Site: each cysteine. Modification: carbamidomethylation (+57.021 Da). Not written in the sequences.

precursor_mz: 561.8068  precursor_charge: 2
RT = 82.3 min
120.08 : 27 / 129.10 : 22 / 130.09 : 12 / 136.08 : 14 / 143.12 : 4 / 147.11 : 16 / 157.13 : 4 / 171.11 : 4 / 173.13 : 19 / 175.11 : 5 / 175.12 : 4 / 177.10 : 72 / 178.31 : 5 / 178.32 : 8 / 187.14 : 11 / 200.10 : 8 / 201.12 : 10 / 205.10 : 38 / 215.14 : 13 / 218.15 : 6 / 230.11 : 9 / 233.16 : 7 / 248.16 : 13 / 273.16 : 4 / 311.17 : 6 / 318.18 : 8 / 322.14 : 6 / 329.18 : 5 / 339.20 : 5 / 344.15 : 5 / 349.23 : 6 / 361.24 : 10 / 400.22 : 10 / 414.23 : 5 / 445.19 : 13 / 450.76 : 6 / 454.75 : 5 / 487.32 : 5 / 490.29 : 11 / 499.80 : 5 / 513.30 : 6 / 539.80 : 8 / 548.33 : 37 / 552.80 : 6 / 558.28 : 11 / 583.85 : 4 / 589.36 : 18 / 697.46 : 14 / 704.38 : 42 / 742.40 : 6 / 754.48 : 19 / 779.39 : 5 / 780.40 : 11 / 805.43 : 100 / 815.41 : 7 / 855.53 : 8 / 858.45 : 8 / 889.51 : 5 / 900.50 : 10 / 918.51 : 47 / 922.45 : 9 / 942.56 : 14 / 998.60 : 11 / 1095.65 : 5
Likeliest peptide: GFLTDVEITK
Estimated confidence: confident
Modified residues: none | Molecular formula: C51H83N11O17 | Precursor error: +2.0 ppm | Backbone bonds with an ion: 8 of 9 | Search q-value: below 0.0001 | Precursor neutral mass: 1121.599 Da
Annotated peaks: 147.11 -> y1; 248.16 -> y2; 361.24 -> y3; 490.29 -> y4; 589.36 -> y5; 704.38 -> y6; 805.43 -> y7; 918.51 -> y8; 205.10 -> b2; 318.18 -> b3; 129.10 -> y1-H2O; 130.09 -> y1-NH3; 900.50 -> y8-H2O; 450.76 -> y8-H2O^2; 177.10 -> a2; 552.80 -> parent-H2O^2; 187.14 -> int. LT-CO; 215.14 -> int. LT; 344.15 -> int. DVE; 445.19 -> int. TDVE; 120.08 -> imm. F

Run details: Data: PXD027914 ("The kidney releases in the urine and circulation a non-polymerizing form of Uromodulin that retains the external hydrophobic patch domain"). Experimental condition: organism: Homo sapiens; method: Orbitrap Fusion Lumos, trypsin digest, EThcD. Proteins were cut into peptides with trypsin. Fragmented using HCD.